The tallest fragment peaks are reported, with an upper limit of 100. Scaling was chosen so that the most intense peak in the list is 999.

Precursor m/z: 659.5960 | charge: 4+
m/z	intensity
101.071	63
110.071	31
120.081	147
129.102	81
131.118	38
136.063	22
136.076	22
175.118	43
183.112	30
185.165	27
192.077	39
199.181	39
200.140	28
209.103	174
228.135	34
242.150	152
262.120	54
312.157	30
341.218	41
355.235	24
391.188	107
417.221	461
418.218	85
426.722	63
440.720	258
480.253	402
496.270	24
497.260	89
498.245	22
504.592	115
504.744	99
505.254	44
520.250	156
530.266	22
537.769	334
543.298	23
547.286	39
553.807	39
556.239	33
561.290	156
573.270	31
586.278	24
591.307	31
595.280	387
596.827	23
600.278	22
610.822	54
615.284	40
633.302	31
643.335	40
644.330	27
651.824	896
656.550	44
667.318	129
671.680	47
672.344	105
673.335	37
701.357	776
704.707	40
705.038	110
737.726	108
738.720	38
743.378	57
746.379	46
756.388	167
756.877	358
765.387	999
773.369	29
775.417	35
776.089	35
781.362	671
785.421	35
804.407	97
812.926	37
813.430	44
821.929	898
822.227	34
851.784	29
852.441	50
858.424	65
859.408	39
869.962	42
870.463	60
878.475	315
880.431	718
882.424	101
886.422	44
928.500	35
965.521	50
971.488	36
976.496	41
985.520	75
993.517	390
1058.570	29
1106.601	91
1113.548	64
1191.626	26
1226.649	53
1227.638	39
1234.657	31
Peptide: AHPDVFNVLLQVLDDGRITDGQGR (high)
Molecular formula: C114H183N35O37
Theoretical neutral mass: 2634.3514 Da
Intensity explained: 79%
Cleavages seen: 16 of 23
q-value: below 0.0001
Protein match: Chaperone protein ClpB (clpB, B2UQD4)
Protein's organism: Akkermansia muciniphila
Precursor neutral mass: 2634.355 Da
Order not fixed by the main ion series: A1-H2, P3-V5, G16-R17, T19-D20, G21-G23
Peak identities: [(101.071, "imm. Q"), (110.071, "imm. H"), (120.081, "imm. F"), (175.118, "y1"), (200.140, "QV-CO internal"), (209.103, "b2"), (228.135, "QV internal"), (242.150, "LQ internal"), (262.120, "FN internal"), (312.157, "PDV internal"), (341.218, "LQV internal"), (355.235, "LLQ internal"), (391.188, "b7²⁺"), (417.221, "y4"), (440.720, "b8²⁺"), (480.253, "y9²⁺"), (497.260, "b9²⁺"), (520.250, "b5"), (537.769, "y10²⁺"), (553.807, "b10²⁺"), (573.270, "PDVFN internal"), (586.278, "y11-H2O²⁺"), (595.280, "y11²⁺"), (615.284, "y6-H2O"), (633.302, "y6"), (651.824, "y12²⁺"), (667.318, "b6"), (701.357, "y13²⁺"), (746.379, "y7"), (756.388, "y14-H2O²⁺"), (756.877, "y14-NH3²⁺"), (765.387, "y14²⁺"), (781.362, "b7"), (812.926, "y15-H2O²⁺"), (813.430, "y15-H2O²⁺ isotope"), (821.929, "y15²⁺"), (852.441, "a8"), (869.962, "y16-NH3²⁺"), (870.463, "y16-NH3²⁺ isotope"), (878.475, "y16²⁺"), (880.431, "b8"), (965.521, "a9"), (976.496, "b9-NH3"), (993.517, "b9"), (1058.570, "y19²⁺"), (1106.601, "b10"), (1234.657, "b11")]

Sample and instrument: The material is from Akkermansia muciniphila ATCC BAA-835. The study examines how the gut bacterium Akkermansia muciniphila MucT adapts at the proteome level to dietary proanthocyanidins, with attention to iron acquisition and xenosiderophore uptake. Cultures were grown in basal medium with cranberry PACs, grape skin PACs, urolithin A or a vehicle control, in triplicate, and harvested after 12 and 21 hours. Conditions of this sample: strain: MucT (ATCC BAA-835); material: cells; medium: basal medium; treatment: vehicle control; time: 21 h. Peptides were produced with trypsin as the protease. Instrument and fragmentation method: Orbitrap Exploris 480, HCD.